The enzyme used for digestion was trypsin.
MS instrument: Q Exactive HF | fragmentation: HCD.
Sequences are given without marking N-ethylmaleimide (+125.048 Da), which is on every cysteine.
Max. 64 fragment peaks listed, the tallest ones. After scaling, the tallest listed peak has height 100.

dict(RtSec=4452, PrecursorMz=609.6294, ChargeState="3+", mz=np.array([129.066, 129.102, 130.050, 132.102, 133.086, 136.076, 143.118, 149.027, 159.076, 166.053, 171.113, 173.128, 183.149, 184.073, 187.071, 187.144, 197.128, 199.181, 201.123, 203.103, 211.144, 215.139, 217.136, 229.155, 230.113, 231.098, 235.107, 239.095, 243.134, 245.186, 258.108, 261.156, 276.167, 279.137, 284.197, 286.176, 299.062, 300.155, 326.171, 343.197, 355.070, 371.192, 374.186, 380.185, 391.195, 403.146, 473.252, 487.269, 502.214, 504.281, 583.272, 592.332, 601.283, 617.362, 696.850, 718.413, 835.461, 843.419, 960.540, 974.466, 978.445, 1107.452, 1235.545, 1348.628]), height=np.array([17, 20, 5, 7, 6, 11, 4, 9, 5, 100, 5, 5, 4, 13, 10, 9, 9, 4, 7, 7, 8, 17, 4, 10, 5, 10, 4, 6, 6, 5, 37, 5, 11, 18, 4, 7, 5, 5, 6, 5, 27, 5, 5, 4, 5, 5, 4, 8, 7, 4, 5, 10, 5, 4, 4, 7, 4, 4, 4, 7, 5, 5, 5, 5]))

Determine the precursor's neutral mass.
From (m/z − 1.00728) × 3 we get 1825.866 Da.

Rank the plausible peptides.
AGELTEEDFDKIVTIM(ox) 99%

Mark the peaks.
166.05 = y1, 279.14 = y2, 380.19 = y3, 592.33 = y5, 835.46 = y7, 129.07 = b2, 258.11 = b3, 371.19 = b4, 601.28 = b6, 1107.45 = b10, 1235.55 = b11, 1348.63 = b12, 215.14 = y2-64, 583.27 = b6-18, 230.11 = a3, 343.20 = a4, 300.16 = internal GEL, 391.20 = internal FDK, 504.28 = internal FDKI

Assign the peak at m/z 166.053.
At m/z 166.053 the ion is y1, which denotes the last residue (M), charge 1+.